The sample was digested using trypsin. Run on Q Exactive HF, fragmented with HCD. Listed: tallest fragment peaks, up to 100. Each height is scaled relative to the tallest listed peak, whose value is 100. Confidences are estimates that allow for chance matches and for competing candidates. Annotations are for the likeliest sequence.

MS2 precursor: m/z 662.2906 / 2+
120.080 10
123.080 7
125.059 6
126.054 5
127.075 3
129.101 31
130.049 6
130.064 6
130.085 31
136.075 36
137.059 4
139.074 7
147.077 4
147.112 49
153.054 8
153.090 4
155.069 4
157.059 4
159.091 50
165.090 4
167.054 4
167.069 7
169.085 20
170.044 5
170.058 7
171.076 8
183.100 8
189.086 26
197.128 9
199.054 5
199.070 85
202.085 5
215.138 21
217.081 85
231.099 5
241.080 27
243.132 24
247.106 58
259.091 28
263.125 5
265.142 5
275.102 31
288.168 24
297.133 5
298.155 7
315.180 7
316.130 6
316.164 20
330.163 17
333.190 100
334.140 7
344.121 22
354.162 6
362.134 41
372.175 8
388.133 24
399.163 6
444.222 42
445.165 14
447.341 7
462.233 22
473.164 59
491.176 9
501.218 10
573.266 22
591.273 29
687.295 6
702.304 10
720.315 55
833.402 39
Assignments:
- y1 +K, 147.112
- y2 +W, 333.190
- y3 +E, 462.233
- y4 +E, 591.273
- y5 +E, 720.315
- y6 +L, 833.402
- b2 +[-17.0265]-QY, 275.102
- b3 +S, 362.134
- b4 +E, 491.176
- y1-H2O, 129.101
- y1-NH3, 130.085
- y2-H2O, 315.180
- y2-NH3, 316.164
- y3-H2O, 444.222
- y4-H2O, 573.266
- y5-H2O, 702.304
- b3-H2O, 344.121
- b4-H2O, 473.164
- a2, 247.106
- a3, 334.140
- int. SE-CO, 189.086
- int. SE-H2O, 199.070
- int. EL-CO, 215.138
- int. SE, 217.081
- int. EE-CO, 231.099
- int. EE-H2O, 241.080
- int. EL, 243.132
- int. EE, 259.091
- int. EW, 316.130
- int. SEL, 330.163
- int. ELE-H2O, 354.162
- int. ELE, 372.175
- int. EEE, 388.133
- int. ELEE, 501.218
- imm(Y), 136.075
- imm(W), 159.091
Potential peptides:
#1 [-17.0265]-QYSELEEEWK: 99%
Modified residues: cyclisation to pyroglutamate on the N-terminus
Elemental formula: C60H82N12O22
Precursor mass error: -0.0 ppm
Bond coverage: 8 of 9
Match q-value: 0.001
Neutral mass: 1322.567 Da
Order not shown by the fragments: Q1-Y2